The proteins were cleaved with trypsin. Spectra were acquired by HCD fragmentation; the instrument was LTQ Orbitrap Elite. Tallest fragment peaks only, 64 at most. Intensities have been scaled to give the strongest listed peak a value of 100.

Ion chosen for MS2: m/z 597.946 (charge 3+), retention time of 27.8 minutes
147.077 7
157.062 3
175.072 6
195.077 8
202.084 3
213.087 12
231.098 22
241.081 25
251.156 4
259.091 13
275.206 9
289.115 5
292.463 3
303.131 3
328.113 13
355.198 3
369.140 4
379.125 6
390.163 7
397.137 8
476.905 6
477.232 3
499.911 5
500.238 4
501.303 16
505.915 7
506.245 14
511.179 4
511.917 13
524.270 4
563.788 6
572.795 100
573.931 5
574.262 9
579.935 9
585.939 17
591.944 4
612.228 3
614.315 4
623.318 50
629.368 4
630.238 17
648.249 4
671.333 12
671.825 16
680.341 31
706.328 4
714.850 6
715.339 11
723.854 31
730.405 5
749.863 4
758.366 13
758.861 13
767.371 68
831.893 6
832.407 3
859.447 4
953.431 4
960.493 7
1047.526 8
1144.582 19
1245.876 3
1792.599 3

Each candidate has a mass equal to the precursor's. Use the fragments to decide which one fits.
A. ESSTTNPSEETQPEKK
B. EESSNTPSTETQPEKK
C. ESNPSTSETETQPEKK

(B)
b and y ions with a match: 7 for A, 18 for B and 8 for C.

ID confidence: 0.99
Ions assigned:
SS-CO internal	147.08
SS-H2O internal	157.06
SS internal	175.07
SN internal	202.08
a2	231.10
b2-H2O	241.08
y4^2	251.16
b2	259.09
y2	275.21
SSN internal	289.12
SNT internal	303.13
b3-H2O	328.11
PEK internal	355.20
SSNT internal	390.16
y4	501.30
y14^3	511.92
y9^2	524.27
y10-H2O^2	563.79
y10^2	572.80
p-H2O^3	591.94
y11-H2O^2	614.32
y11^2	623.32
y5	629.37
b6-H2O	630.24
b6	648.25
y12-H2O^2	671.33
y12-NH3^2	671.83
y12^2	680.34
y13-H2O^2	714.85
y13-NH3^2	715.34
y13^2	723.85
y6	730.41
y14-H2O^2	758.37
y14-NH3^2	758.86
y14^2	767.37
y15^2	831.89
y7	859.45
y8	960.49
y9	1047.53
y10	1144.58